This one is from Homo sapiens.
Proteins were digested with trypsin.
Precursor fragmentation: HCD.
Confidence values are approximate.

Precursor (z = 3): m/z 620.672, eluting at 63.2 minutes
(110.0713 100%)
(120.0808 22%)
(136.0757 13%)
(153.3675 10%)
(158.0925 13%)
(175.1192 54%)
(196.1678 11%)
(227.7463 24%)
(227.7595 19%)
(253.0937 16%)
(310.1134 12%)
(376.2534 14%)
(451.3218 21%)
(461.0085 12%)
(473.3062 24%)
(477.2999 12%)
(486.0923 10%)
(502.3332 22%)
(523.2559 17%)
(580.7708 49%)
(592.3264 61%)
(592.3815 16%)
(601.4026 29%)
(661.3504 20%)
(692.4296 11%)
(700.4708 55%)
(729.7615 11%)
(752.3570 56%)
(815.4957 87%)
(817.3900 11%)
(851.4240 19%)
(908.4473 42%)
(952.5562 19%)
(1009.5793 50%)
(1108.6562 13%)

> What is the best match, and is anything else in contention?
1. [+304.2071]-ATDC[+57.0215]VGHDVVTLLR, probability 0.99

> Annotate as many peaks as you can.
immonium H	110.0713
y1-NH3	158.0925
y1	175.1192
internal HD	253.0937
internal GHD	310.1134
b1	376.2534
b2	477.2999
y4	502.3332
b7++	523.2559
b8++	580.7708
b3	592.3264
y5	601.4026
y6	700.4708
b4	752.3570
y7	815.4957
b5	851.4240
b6	908.4473
y8	952.5562
y9	1009.5793
y10	1108.6562

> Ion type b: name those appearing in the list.
b1, b2, b3, b4, b5, b6, b7 and b8.

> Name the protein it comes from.
Hexokinase-1 (HK1, P19367), residues 625 to 638.

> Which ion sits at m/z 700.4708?
The m/z 700.4708 peak is y6, meaning the last 6 residues (VVTLLR), charge 1+.

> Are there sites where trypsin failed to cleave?
Count: 0.